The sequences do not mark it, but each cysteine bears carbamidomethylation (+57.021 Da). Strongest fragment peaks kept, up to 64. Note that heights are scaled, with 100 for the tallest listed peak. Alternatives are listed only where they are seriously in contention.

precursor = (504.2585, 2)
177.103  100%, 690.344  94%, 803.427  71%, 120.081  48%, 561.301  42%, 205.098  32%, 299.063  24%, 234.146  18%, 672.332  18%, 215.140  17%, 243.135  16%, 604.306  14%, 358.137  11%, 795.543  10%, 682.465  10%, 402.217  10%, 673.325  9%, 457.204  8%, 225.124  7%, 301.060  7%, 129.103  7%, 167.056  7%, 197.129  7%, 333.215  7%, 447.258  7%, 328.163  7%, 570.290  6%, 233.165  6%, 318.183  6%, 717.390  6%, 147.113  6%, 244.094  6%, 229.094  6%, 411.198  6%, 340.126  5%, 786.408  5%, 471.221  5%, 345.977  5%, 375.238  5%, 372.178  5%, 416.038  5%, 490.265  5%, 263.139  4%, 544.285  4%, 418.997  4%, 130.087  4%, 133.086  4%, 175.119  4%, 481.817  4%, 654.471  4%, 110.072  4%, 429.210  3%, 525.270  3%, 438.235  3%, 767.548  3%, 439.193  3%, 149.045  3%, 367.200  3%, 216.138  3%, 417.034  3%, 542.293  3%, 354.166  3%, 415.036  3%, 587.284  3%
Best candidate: GFIENNVSK - 90%
Calculated monoisotopic mass: 1006.5084 Da
Error: -5.9 ppm
Explained intensity: 74%
Backbone bonds with an ion: 7 of 8
Protein match: Pachytene checkpoint protein 2 homolog (TRIP13, Q15645)
Position in protein: 360-368
Organism: Homo sapiens
Fragment assignments:
177.103  100% "a2", 690.344  94% "y6", 803.427  71% "y7", 120.081  48% "F immonium", 561.301  42% "y5", 205.098  32% "b2", 299.063  24% "?", 234.146  18% "y2", 672.332  18% "y6-H2O", 215.140  17% "internal IE-CO", 243.135  16% "internal IE", 604.306  14% "?", 358.137  11% "internal ENN", 795.543  10% "?", 682.465  10% "?", 402.217  10% "y7++", 673.325  9% "?", 457.204  8% "internal ENNV", 225.124  7% "internal IE-H2O", 301.060  7% "?", 129.103  7% "y1-H2O", 167.056  7% "?", 197.129  7% "?", 333.215  7% "y3", 447.258  7% "y4", 328.163  7% "internal NNV", 570.290  6% "?", 233.165  6% "?", 318.183  6% "b3", 717.390  6% "?", 147.113  6% "y1", 244.094  6% "internal EN", 229.094  6% "internal NN", 411.198  6% "?", 340.126  5% "internal ENN-H2O", 786.408  5% "y7-NH3", 471.221  5% "internal IENN", 345.977  5% "?", 375.238  5% "?", 372.178  5% "?", 416.038  5% "?", 490.265  5% "?", 263.139  4% "?", 544.285  4% "?", 418.997  4% "?", 130.087  4% "y1-NH3", 133.086  4% "?", 175.119  4% "?", 481.817  4% "?", 654.471  4% "?", 110.072  4% "?", 429.210  3% "b4-H2O", 525.270  3% "?", 438.235  3% "?", 767.548  3% "?", 439.193  3% "?", 149.045  3% "?", 367.200  3% "?", 216.138  3% "?", 417.034  3% "?", 542.293  3% "?", 354.166  3% "?", 415.036  3% "?", 587.284  3% "?"

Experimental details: Taxonomy: Homo sapiens. The fragments were produced by HCD.